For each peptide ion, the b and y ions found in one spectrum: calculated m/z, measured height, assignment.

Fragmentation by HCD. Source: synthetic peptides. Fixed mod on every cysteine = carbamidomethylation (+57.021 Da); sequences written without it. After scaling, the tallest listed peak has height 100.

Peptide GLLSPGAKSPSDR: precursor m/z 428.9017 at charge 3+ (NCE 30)
171.113 | 11 "b2"
175.119 | 9 "y1"
284.197 | 2 "b3"
345.182 | 2 "y6++"
380.701 | 2 "y7++"
409.212 | 9 "y8++"
457.738 | 100 "y9++"
474.231 | 12 "y4"
501.254 | 40 "y10++"
557.796 | 21 "y11++"
561.263 | 21 "y5"
689.358 | 10 "y6"
760.395 | 5 "y7"
817.416 | 10 "y8"
914.469 | 8 "y9"

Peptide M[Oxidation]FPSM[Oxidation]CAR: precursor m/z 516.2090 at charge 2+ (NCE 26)
175.119 | 2 "y1"
295.111 | 22 "b2"
369.157 | 45 "y6++"
392.164 | 2 "b3"
406.187 | 2 "y3"
442.691 | 3 "y7++"
553.222 | 2 "y4"
640.254 | 7 "y5"
737.307 | 100 "y6"
884.375 | 3 "y7"

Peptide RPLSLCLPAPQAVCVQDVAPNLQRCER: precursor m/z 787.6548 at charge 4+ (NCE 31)
175.119 | 11 "y1"
364.200 | 12 "b6++"
420.742 | 20 "b7++"
469.268 | 21 "b8++"
504.787 | 9 "b9++"
536.769 | 5 "y8++"
553.313 | 1 "b10++"
567.361 | 13 "b5"
572.288 | 11 "y9++"
617.342 | 7 "b11++"
621.822 | 37 "y10++"
652.861 | 17 "b12++"
679.336 | 15 "y11++"
714.018 | 92 "y18+++"
727.392 | 44 "b6"
743.365 | 37 "y12++"
770.048 | 5 "y20+++"
782.410 | 8 "b14++"
792.899 | 39 "y13++"
840.476 | 80 "b7"
872.914 | 77 "y14++"
895.476 | 3 "b24+++"
922.449 | 45 "y15++"
957.967 | 67 "y16++"
965.486 | 4 "y25+++"
1008.566 | 100 "b9"
1021.997 | 16 "y17++"
1070.523 | 87 "y18++"
1072.532 | 16 "y8"
1106.042 | 9 "y19++"
1154.568 | 29 "y20++"
1233.677 | 5 "b11"
1242.637 | 5 "y10"
1304.714 | 4 "b12"

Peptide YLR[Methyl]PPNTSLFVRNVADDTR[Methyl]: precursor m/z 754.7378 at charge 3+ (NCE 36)
189.135 | 8 "y1"
277.155 | 2 "b2"
290.182 | 95 "y2"
405.209 | 8 "y3"
447.271 | 4 "b3"
591.273 | 4 "y5"
690.342 | 2 "y6"
804.385 | 5 "y7"
856.468 | 1 "b7"
859.945 | 4 "y15++"
908.471 | 15 "y16++"
929.502 | 21 "b16++"
943.500 | 2 "b8"
987.016 | 100 "b17++"
1037.539 | 2 "b18++"
1056.584 | 1 "b9"
1203.652 | 1 "b10"

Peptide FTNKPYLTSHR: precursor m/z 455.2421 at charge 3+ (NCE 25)
156.593 | 2 "y2++"
175.119 | 9 "y1"
200.109 | 5 "y3++"
249.123 | 27 "b2"
250.632 | 21 "y4++"
307.174 | 9 "y5++"
312.178 | 10 "y2"
363.166 | 1 "b3"
376.192 | 4 "b6++"
399.210 | 43 "y3"
432.734 | 6 "b7++"
437.233 | 18 "y7++"
483.258 | 3 "b8++"
491.261 | 3 "b4"
500.258 | 98 "y4"
558.301 | 74 "y9++"
608.825 | 100 "y10++"
613.342 | 18 "y5"
751.377 | 23 "b6"
776.405 | 4 "y6"
864.461 | 7 "b7"
873.458 | 49 "y7"

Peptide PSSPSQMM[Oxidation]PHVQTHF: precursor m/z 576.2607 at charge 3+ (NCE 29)
185.092 | 47 "b2"
272.124 | 23 "b3"
303.145 | 15 "y2"
404.193 | 11 "y3"
433.219 | 8 "y7++"
532.251 | 9 "y4"
631.320 | 17 "y5"
662.295 | 17 "b12++"
679.803 | 14 "y11++"
728.329 | 100 "y12++"
771.845 | 34 "y13++"
815.361 | 36 "y14++"
865.432 | 50 "y7"
1012.467 | 11 "y8"
1143.507 | 12 "y9"

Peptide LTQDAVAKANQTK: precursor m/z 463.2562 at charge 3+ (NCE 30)
147.113 | 13 "y1"
215.139 | 29 "b2"
248.160 | 3 "y2"
343.198 | 2 "b3"
345.201 | 7 "y6++"
380.719 | 17 "y7++"
430.253 | 13 "y8++"
458.225 | 6 "b4"
465.772 | 12 "y9++"
490.262 | 4 "y4"
523.285 | 27 "y10++"
529.262 | 8 "b5"
561.299 | 11 "y5"
587.315 | 36 "y11++"
628.330 | 5 "b6"
637.839 | 69 "y12++"
689.394 | 46 "y6"
760.431 | 100 "y7"
859.500 | 25 "y8"
930.537 | 18 "y9"
1045.564 | 35 "y10"